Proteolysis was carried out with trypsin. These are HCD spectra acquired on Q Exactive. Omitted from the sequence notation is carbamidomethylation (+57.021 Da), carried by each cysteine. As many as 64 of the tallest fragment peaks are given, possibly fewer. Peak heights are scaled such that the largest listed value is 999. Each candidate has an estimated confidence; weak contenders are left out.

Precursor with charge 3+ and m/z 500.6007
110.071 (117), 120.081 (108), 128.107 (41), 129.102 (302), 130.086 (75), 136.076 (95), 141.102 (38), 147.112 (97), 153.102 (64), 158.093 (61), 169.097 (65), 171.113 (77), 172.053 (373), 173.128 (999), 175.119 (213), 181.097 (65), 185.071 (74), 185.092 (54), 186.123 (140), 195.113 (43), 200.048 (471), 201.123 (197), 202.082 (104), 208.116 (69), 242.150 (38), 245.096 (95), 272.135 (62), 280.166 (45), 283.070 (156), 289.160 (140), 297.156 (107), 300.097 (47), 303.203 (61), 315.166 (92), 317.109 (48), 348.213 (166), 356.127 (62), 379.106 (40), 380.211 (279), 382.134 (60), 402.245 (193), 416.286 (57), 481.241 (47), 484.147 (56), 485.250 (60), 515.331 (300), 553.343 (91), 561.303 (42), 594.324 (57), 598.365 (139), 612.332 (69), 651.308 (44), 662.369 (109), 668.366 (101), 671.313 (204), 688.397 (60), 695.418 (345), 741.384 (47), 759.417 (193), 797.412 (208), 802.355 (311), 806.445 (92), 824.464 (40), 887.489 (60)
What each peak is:
  175.119 y1
  289.160 y2
  402.245 y3
  515.331 y4
  662.369 y5
  759.417 y6
  380.211 y6 2+
  186.123 b2
  315.166 b3
  612.332 b6
  741.384 b7
  158.093 y1-NH3
  272.135 y2-NH3
  598.365 y5-CH4SO
  695.418 y6-CH4SO
  348.213 y6-CH4SO 2+
  824.464 y7-CH4SO
  169.097 b2-NH3
  297.156 b3-H2O
  481.241 b5-H2O
  594.324 b6-H2O
Proposed sequence: GKEPSIEPM[Oxidation]LINR 0.99
Monoisotopic mass: 1498.7814 Da | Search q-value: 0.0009 | Observed mass: 1498.780 Da | Residues the ladder does not order: G1-K2, P4-I6